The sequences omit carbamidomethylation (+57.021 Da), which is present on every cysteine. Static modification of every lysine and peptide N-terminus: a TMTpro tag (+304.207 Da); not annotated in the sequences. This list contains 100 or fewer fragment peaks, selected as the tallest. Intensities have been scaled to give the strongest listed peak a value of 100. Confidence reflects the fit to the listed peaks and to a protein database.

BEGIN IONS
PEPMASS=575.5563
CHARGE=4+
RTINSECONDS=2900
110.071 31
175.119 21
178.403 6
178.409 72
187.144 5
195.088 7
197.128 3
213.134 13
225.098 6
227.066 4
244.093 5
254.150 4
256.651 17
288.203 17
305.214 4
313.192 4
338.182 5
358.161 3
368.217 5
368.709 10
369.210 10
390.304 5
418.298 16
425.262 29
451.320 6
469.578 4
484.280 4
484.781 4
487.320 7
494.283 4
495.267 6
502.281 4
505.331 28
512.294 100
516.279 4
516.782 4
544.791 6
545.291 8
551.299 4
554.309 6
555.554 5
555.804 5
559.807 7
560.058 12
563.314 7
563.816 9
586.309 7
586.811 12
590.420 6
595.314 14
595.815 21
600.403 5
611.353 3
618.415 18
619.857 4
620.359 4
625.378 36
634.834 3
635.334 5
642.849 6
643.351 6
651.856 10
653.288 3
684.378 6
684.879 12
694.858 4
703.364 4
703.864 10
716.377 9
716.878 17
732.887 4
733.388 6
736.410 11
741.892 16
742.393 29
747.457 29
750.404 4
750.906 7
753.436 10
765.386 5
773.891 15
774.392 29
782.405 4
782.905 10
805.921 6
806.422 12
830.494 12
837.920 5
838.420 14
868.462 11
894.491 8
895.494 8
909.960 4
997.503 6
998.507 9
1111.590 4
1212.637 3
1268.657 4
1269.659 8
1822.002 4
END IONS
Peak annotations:
m/z 175.119: y1+
m/z 288.203: y2+
m/z 425.262: y3+
m/z 213.134: y3++
m/z 512.294: y4+
m/z 256.651: y4++
m/z 625.378: y5+
m/z 313.192: y5++
m/z 753.436: y6+
m/z 868.462: y7+
m/z 997.503: y8+
m/z 555.804: y9++
m/z 1268.657: y11+
m/z 634.834: y11++
m/z 703.364: y12++
m/z 418.298: b1+
m/z 505.331: b2+
m/z 618.415: b3+
m/z 747.457: b4+
m/z 894.491: b5+
m/z 516.279: b6++
m/z 544.791: b7++
m/z 595.314: b8++
m/z 651.856: b9++
m/z 716.377: b10++
m/z 773.891: b11++
m/z 837.920: b12++
m/z 494.283: y4-H2O+
m/z 495.267: y4-NH3+
m/z 736.410: y6-NH3+
m/z 368.217: y6-H2O++
m/z 368.709: y6-NH3++
m/z 487.320: b2-H2O+
m/z 600.403: b3-H2O+
m/z 830.494: b5-CH4SO+
m/z 586.309: b8-H2O++
m/z 642.849: b9-H2O++
m/z 390.304: a1+
m/z 590.420: a3+
m/z 195.088: internal HG
m/z 225.098: internal SH
m/z 244.093: internal DQ
m/z 338.182: internal LSH
m/z 358.161: internal LED
m/z 110.071: Imm-H
m/z 305.214: whole tag
m/z 516.782: b6++ M+1
m/z 545.291: b7++ M+1
m/z 595.815: b8++ M+1
m/z 635.334: y11++ M+1
m/z 643.351: b9-H2O++ M+1
m/z 774.392: b11++ M+1
m/z 895.494: b5+ M+1
Interpretation: ISIEM[Oxidation]HGTLEDQLSHLR, probability 99%
Elemental formula: C92[13C]7H164N26[15N]2O32S
Source protein: Alpha-actinin-1 (ACTN1, P12814)
Protein's organism: Homo sapiens
Observed mass: 2298.196 Da

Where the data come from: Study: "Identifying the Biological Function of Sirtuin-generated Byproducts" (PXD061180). The sample derives from Homo sapiens. Sample details: strain: HCT116; material: cell lysate; extract: soluble fraction after 48-58 °C heat gradient; multiplexed treatments: water control, O-acetyl-ADP-ribose, ADP-ribose, nicotinamide, NAD, AMP (1 mM each). The digestion used trypsin. For these measurements the instrument was Orbitrap Fusion Lumos and fragmentation was done by HCD.